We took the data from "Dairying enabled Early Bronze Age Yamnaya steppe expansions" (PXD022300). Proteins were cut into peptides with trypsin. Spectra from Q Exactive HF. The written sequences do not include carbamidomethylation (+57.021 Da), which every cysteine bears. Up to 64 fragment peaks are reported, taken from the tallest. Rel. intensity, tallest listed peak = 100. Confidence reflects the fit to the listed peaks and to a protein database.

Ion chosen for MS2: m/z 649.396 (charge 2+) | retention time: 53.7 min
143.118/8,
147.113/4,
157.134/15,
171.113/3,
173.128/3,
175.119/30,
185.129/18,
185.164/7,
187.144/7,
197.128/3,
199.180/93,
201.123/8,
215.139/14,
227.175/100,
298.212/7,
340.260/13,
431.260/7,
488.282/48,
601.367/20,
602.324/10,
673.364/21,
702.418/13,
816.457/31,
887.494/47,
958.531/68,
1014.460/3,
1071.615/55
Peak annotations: int IG-CO at 143.118, y1+ at 147.113, int LA-CO at 157.134, int IG at 171.113, int LA at 185.129, int TI-CO at 187.144, int TI-H2O at 197.128, a2+ at 199.180, int TI at 215.139, b2+ at 227.175, int LLA at 298.212, b3+ at 340.260, y5+ at 431.260, y6+ at 488.282, y7+ at 601.367, y8+ at 702.418, y9+ at 816.457, y10+ at 887.494, y11+ at 958.531, y12+ at 1071.615
Call: ILLAANTIGGGLGK
Probability: 99%
Modified residues: none; Bonds covered: 9 of 13; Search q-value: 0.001; Neutral mass: 1296.777 Da; Residues whose order the peaks leave open: G10-G13